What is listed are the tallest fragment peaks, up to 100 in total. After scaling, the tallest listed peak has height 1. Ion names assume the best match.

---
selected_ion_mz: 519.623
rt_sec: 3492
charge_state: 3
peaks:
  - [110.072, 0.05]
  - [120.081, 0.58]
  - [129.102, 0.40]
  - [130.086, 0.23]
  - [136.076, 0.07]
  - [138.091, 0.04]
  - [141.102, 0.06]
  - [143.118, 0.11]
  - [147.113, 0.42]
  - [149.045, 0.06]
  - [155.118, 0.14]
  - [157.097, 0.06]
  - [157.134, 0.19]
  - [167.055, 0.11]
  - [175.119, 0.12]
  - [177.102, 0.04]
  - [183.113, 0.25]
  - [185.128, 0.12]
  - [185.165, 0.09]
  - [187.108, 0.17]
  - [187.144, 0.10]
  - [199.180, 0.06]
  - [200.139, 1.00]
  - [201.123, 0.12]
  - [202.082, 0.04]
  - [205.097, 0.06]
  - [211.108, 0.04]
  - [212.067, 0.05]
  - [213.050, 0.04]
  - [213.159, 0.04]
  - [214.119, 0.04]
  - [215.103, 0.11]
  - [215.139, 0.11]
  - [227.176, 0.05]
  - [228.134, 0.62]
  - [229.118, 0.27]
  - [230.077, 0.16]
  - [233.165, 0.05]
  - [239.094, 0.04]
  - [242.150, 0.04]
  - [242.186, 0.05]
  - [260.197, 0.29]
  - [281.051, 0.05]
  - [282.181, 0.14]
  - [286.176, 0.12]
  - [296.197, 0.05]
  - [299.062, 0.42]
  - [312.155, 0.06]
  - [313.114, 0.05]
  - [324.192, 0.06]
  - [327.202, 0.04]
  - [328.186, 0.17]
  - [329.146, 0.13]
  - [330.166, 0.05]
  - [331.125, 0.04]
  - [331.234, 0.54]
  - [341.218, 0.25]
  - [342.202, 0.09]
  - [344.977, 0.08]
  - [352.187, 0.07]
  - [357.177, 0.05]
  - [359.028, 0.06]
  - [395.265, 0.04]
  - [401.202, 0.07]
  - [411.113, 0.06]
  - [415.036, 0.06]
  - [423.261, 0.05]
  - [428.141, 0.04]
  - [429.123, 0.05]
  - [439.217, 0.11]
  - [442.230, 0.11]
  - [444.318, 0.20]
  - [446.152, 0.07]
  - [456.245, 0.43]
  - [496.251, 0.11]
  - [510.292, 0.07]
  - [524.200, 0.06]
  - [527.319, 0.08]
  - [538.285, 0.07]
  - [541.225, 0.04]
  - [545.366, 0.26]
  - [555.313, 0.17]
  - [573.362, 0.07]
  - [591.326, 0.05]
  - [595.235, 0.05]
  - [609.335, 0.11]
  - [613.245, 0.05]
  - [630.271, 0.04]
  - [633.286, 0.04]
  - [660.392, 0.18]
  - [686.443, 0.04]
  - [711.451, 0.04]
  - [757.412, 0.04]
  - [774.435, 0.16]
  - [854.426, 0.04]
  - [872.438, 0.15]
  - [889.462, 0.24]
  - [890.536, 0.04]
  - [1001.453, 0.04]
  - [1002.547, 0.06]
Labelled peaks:
129.102 y_1-18
130.086 y_1-17
147.113 y_1
157.134 internal-IA-28
185.128 internal-IA
185.165 internal-VL-28
187.108 internal-DV-28
187.144 internal-TI-28
199.180 internal-LL-28
200.139 a_2
201.123 internal-LD-28
202.082 internal-DN-28
211.108 b_2-17
213.159 internal-VL
215.103 internal-DV
215.139 internal-TI
227.176 internal-LL
228.134 b_2
229.118 internal-LD
230.077 internal-DN
242.186 y_2-18
260.197 y_2
286.176 internal-TIA
312.155 internal-DTI-18
313.114 internal-NDT-18
324.192 b_3-17
328.186 internal-LDV
330.166 internal-DTI
331.125 internal-NDT
331.234 y_3
341.218 b_3
342.202 internal-LLD
401.202 internal-DTIA
439.217 b_4-17
442.230 internal-VLDN
444.318 y_4
446.152 internal-DNDT
456.245 b_4
527.319 a_5
538.285 b_5-17
545.366 y_5
555.313 b_5
660.392 y_6
757.412 y_7-17
774.435 y_7
872.438 y_8-17
889.462 y_8
1002.547 y_9
Shortlist: {"NLLDVLDNDTIALK": "99%"}
Explained intensity: 66% | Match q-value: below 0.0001 | Source protein: Transposase (VSAL_I3043, B6EHE8) | Protein positions: 162-175 | Species: Aliivibrio salmonicida | Neutral mass: 1555.847 Da

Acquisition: Material from Aliivibrio salmonicida LFI1238 was analysed. Experimental condition: strain: LFI1238; medium: minimal medium with 1% beta-chitin as sole carbon source; time: mid-exponential phase. Digestion enzyme: trypsin. Data were collected with HCD fragmentation on Q Exactive.